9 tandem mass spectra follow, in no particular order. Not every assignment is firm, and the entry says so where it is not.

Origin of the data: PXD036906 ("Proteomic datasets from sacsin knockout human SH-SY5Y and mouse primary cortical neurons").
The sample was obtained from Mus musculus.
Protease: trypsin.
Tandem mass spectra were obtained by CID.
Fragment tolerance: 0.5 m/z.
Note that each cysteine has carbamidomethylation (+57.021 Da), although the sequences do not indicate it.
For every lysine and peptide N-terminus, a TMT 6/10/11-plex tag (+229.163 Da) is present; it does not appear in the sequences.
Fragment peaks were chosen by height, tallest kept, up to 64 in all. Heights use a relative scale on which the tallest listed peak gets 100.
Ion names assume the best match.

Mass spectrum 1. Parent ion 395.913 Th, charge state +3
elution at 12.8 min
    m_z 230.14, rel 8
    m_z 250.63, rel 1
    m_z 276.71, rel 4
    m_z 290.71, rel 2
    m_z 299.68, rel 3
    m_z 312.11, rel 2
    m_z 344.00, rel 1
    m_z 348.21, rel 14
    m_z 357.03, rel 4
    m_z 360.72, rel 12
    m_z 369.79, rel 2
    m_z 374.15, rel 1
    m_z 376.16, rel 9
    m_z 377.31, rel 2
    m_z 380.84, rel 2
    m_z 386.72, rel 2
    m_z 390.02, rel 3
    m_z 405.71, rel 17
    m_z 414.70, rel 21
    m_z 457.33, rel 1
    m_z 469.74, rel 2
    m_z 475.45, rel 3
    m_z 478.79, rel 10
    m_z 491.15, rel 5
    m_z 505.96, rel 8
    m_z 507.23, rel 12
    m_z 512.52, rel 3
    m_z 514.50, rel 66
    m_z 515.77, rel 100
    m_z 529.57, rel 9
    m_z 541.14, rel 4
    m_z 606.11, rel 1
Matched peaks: -
Peptide: none found
Measured neutral mass: 1184.717 Da

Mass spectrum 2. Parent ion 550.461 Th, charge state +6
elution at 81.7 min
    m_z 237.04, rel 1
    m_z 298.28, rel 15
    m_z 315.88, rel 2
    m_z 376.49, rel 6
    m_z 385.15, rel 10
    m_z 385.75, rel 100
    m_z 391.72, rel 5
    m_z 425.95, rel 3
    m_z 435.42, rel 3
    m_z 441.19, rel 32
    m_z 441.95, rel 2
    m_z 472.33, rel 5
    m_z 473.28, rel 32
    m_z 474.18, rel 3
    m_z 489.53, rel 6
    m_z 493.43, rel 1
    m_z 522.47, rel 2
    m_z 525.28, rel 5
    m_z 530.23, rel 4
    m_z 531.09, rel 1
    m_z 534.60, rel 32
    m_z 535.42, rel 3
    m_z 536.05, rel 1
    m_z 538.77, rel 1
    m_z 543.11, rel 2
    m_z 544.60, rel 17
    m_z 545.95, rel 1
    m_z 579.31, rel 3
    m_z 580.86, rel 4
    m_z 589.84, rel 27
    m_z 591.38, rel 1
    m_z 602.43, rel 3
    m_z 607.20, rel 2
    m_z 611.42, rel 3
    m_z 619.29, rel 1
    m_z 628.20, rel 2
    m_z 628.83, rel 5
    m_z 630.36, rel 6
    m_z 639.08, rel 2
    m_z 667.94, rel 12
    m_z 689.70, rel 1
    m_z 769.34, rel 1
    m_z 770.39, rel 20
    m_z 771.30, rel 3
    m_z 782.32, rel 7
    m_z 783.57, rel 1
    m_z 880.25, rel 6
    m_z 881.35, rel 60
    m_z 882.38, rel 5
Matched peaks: -
Peptide: unidentified
Measured neutral mass: 3296.722 Da

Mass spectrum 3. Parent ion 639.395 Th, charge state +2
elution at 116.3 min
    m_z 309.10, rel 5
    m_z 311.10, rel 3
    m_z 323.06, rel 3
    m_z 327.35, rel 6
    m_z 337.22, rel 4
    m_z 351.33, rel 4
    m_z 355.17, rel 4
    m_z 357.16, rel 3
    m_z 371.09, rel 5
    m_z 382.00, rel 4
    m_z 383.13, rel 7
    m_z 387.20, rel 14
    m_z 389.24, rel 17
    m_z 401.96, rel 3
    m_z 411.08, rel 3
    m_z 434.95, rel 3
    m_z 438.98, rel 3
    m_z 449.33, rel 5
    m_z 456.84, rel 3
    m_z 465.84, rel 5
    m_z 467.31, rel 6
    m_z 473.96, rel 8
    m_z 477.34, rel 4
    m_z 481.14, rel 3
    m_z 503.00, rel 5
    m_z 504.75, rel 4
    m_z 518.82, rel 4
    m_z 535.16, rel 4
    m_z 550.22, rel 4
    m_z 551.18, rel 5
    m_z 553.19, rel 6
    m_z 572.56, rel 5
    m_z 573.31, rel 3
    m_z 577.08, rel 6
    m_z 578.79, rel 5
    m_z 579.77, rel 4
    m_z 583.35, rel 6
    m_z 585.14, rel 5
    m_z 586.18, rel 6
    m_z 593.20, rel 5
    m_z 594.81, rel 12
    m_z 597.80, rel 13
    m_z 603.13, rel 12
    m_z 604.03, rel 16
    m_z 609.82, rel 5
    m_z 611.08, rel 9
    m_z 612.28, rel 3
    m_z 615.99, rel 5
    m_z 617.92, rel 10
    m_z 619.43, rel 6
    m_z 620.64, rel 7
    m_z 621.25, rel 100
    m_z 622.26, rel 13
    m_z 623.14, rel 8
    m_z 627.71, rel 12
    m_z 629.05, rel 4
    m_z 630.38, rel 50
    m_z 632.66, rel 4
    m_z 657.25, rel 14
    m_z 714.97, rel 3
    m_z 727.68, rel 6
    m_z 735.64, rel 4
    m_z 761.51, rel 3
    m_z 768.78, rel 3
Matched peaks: -
Peptide: unidentified
Measured neutral mass: 1276.775 Da

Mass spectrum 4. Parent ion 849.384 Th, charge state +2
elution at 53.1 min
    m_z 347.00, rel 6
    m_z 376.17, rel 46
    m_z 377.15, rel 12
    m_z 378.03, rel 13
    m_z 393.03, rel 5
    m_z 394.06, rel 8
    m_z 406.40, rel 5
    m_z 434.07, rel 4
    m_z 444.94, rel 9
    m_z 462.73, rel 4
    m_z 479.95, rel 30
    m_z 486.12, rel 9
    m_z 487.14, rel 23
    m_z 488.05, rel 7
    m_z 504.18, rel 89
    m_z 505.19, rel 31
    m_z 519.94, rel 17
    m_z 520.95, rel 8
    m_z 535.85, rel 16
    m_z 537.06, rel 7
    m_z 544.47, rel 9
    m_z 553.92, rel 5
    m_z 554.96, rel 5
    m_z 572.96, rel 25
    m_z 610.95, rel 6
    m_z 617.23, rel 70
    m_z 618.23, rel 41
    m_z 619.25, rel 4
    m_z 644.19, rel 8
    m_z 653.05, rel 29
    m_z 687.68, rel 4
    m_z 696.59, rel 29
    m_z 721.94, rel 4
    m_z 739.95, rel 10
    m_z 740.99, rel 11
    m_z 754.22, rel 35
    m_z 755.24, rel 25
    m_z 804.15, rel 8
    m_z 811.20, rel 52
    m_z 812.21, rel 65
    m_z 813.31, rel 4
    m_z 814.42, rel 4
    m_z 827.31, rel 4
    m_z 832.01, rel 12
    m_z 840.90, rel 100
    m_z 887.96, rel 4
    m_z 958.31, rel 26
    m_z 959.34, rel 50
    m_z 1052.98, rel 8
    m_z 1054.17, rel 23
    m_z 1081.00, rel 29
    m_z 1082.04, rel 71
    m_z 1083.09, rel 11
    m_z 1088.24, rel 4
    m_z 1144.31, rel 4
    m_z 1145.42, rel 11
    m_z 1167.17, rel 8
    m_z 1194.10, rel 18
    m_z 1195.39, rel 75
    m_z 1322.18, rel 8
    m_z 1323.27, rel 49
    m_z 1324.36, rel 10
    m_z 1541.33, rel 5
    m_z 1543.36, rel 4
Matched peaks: -
Peptide: no peptide assigned
Measured neutral mass: 1696.753 Da

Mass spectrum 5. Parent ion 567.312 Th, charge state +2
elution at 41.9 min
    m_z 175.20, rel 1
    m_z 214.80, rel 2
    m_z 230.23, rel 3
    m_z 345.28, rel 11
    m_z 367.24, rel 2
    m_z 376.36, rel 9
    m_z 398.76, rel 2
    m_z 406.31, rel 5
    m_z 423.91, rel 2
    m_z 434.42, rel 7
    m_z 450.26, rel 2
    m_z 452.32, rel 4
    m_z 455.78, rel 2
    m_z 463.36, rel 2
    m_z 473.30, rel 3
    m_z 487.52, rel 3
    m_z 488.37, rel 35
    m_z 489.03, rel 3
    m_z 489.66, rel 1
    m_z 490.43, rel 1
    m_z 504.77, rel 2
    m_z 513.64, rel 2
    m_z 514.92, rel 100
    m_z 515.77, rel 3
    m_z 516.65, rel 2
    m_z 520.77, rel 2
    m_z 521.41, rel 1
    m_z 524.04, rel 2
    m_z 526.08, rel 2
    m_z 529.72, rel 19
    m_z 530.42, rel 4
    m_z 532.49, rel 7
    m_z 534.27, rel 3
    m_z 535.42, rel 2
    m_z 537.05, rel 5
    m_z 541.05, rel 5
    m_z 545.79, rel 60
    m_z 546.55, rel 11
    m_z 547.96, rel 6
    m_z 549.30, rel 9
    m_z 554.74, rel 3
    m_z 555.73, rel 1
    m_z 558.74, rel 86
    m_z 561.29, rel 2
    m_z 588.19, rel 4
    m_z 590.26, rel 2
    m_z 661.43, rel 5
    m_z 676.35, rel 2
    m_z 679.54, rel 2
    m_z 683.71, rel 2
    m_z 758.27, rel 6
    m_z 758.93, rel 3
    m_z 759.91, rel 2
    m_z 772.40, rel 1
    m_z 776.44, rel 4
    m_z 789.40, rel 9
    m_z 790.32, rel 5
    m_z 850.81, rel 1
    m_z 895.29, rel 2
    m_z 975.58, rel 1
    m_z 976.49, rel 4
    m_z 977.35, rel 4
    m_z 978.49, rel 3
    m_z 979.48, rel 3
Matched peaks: -
Peptide: no peptide assigned
Measured neutral mass: 1132.609 Da

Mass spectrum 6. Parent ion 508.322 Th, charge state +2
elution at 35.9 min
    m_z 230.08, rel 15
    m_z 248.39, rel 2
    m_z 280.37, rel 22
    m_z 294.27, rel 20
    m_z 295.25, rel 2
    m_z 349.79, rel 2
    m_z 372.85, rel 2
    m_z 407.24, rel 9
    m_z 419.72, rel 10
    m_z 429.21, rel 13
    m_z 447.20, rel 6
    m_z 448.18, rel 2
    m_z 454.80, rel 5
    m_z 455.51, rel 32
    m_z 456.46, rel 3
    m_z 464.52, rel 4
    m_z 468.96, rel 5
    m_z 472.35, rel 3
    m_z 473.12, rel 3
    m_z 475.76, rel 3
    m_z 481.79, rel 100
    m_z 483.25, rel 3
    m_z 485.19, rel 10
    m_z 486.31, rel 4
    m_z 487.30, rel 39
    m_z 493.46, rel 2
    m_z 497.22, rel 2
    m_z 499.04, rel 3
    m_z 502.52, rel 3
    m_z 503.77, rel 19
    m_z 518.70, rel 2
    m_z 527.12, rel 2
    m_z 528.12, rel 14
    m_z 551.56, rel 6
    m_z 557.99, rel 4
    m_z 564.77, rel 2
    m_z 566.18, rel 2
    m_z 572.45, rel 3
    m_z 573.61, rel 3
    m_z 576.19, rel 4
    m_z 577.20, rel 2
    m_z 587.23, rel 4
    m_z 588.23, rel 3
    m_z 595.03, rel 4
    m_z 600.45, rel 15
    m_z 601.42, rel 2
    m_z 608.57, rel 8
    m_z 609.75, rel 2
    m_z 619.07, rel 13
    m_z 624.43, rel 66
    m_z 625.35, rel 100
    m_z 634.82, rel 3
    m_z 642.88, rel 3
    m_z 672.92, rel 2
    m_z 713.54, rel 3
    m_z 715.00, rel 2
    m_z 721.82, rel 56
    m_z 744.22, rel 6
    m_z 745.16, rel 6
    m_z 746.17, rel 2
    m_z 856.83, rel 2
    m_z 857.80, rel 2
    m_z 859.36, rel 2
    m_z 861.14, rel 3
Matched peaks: -
Peptide: unidentified
Measured neutral mass: 1014.629 Da

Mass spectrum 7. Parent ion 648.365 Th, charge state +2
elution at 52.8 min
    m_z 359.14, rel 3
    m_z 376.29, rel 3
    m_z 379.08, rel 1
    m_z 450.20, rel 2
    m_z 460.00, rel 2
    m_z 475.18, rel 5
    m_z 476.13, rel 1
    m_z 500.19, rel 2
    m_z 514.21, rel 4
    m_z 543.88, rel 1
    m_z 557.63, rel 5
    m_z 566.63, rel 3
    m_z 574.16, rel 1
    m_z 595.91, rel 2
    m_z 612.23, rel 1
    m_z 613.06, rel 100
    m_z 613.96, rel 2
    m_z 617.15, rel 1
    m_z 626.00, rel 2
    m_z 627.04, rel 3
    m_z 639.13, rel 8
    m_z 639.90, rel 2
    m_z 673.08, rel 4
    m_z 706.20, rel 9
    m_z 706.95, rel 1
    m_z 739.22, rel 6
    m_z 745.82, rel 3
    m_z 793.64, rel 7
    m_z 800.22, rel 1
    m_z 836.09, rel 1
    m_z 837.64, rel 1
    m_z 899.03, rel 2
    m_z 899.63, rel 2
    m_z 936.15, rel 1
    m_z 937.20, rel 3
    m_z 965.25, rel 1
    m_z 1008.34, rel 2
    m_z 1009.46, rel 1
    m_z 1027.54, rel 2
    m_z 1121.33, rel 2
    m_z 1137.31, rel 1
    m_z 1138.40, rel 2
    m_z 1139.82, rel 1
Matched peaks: -
Peptide: no peptide assigned
Measured neutral mass: 1294.715 Da

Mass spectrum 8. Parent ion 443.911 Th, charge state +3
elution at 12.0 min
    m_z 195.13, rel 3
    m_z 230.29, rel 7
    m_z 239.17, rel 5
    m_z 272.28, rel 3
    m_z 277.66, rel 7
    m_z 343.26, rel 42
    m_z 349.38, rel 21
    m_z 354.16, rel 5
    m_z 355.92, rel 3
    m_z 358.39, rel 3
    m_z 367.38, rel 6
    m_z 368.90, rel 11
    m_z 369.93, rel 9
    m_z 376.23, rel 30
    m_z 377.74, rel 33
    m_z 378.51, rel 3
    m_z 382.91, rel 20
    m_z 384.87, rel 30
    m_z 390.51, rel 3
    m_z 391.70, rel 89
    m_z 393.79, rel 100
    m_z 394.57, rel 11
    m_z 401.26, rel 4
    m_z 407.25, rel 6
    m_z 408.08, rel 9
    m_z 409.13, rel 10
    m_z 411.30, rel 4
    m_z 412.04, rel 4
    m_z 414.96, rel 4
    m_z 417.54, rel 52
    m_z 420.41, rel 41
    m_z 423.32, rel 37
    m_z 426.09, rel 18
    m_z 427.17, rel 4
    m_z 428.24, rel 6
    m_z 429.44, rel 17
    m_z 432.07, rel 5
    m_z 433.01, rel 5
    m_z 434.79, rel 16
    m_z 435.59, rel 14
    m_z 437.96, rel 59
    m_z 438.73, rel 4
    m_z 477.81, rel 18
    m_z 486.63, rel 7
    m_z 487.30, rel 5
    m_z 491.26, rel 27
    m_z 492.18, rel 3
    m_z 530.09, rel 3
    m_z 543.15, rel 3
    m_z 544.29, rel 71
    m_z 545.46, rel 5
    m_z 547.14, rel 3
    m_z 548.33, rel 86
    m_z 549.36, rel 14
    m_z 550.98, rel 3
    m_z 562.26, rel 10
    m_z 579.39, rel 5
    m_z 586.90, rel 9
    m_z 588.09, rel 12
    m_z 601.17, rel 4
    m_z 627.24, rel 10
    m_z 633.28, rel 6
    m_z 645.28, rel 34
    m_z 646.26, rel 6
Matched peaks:
- y5^2, 393.79
- b5^2, 391.70
- y3, 548.33
- b3, 544.29
- parent-H2O^3, 437.96
- y4^2, 343.26
- b6^2, 420.41
- b4, 645.28
- y5-H2O^2, 384.87
- y1, 376.23
- y2, 491.26
- b5-H2O^2, 382.91
- b7^2, 477.81
- y3 M+1, 549.36
- b4 M+1, 646.26
- b3 M+1, 545.46
- y2 M+1, 492.18
Peptide: NAETHGDK (probable)
Formula: C50[13C]8H94N14[15N]2O19
Share of listed intensity explained: 61%
Measured neutral mass: 1328.711 Da

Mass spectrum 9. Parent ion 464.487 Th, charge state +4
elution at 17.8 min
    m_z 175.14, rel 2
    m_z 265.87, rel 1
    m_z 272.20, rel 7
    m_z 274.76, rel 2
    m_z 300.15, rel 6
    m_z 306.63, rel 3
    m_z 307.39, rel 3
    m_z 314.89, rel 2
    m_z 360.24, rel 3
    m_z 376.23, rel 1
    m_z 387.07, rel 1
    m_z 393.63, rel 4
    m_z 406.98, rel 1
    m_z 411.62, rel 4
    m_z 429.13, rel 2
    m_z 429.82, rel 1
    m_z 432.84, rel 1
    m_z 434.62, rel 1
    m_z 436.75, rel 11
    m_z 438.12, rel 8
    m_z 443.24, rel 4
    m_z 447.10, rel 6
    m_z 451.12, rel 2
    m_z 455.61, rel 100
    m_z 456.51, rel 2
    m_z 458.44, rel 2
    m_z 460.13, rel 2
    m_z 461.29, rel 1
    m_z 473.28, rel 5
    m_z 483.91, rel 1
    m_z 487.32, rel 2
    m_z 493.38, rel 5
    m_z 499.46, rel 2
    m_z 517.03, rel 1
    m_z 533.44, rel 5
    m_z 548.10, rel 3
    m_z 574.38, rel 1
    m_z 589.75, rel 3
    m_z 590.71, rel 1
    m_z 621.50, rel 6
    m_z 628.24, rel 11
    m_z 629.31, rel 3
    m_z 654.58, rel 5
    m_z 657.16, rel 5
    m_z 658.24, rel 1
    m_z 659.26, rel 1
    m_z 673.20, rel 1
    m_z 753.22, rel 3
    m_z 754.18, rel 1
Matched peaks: -
Peptide: unassigned
Measured neutral mass: 1853.919 Da